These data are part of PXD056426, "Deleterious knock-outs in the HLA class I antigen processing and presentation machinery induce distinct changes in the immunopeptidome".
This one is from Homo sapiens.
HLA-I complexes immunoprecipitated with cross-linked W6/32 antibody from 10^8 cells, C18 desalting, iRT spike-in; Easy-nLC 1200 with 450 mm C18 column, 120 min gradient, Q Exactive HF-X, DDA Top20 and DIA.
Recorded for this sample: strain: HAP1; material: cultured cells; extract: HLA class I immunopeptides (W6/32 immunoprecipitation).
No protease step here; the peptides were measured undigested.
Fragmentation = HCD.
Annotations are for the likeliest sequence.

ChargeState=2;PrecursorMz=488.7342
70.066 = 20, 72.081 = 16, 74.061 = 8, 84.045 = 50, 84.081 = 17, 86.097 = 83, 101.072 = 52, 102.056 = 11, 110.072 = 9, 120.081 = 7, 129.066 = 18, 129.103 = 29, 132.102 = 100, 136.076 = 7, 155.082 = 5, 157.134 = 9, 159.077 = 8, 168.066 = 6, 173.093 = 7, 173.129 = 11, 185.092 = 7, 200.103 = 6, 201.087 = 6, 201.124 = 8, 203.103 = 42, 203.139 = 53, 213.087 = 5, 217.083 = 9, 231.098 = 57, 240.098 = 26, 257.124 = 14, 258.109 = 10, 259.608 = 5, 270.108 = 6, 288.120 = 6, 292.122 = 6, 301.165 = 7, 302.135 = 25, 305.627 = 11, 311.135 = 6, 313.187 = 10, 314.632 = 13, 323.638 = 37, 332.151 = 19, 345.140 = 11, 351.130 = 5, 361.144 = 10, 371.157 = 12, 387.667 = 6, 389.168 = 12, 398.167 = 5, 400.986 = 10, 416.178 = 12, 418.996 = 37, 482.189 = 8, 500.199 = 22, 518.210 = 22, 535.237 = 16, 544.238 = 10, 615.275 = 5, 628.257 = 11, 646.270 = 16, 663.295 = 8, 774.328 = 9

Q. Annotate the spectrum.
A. y1+ at 132.102, y2+ at 203.139, b2+ at 231.098, b3+ at 302.135, b4+ at 389.168, b5+ at 518.210, b6+ at 646.270, b7+ at 774.328, y3-H2O+ at 313.187, b2-H2O+ at 213.087, b4-H2O+ at 371.157, b5-H2O+ at 500.199, b6-H2O+ at 628.257, a1+ at 74.061, a2+ at 203.103, int(AS) at 159.077, int(EA-CO) at 173.093, int(QA) at 200.103, int(EA) at 201.087, int(SE) at 217.083, int(EQ-H2O) at 240.098, int(QQ) at 257.124, int(EQ) at 258.109, int(EAS-H2O) at 270.108, int(EAS) at 288.120, int(SEQ) at 345.140, int(ASEQ) at 416.178, imm. E-H2O at 84.045, imm. L/I at 86.097, imm. Q at 101.072, imm. E at 102.056

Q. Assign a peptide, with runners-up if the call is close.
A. TEASEQQAL
Posterior probability: 0.99
Not ruled out: -

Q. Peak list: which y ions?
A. y1 and y2.